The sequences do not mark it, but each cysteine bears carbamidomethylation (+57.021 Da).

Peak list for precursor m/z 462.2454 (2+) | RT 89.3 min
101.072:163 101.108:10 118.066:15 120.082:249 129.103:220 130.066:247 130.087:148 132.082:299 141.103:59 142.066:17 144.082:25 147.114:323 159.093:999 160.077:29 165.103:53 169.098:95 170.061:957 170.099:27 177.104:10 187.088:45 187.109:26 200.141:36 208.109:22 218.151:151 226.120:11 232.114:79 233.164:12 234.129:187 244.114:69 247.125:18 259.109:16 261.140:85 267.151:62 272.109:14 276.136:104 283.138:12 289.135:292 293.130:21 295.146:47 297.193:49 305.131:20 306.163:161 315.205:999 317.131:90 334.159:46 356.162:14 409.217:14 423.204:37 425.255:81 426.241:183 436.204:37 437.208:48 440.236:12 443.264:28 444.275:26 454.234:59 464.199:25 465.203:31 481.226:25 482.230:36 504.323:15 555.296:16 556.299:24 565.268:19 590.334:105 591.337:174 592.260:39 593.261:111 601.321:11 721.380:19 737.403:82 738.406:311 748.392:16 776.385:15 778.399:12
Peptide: WFFQPAK
Estimated confidence: very high, 99%
Formula: C48H62N10O9 | Precursor mass error: +6.6 ppm | Cleavages seen: 6 of 6 | Specificity: one end was not made by the enzyme
What each peak is: y1 = 147.11 | y2 = 218.15 | y3 = 315.21 | y4 = 443.26 | y5 = 590.33 | y6 = 737.40 | b2 = 334.16 | b3 = 481.23 | y1-H2O = 129.10 | y1-NH3 = 130.09 | y2-H2O = 200.14 | y3-H2O = 297.19 | y4-H2O = 425.26 | y4-NH3 = 426.24 | b4-NH3 = 592.26 | a2 = 306.16 | internal-PA-CO = 141.10 | internal-PA = 169.10 | internal-QP = 226.12 | internal-FF-CO = 267.15 | internal-FQ = 276.14 | internal-FF = 295.15 | internal-FFQ = 423.20 | immonium Q = 101.07 | immonium K = 101.11 | immonium F = 120.08 | immonium W = 159.09

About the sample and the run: Sample species: Bombyx mori. Sample details: material: whole animal; time: egg, freshly laid (white); stage: egg. Protease: trypsin. MS/MS on Orbitrap Exploris 480, fragmentation by HCD.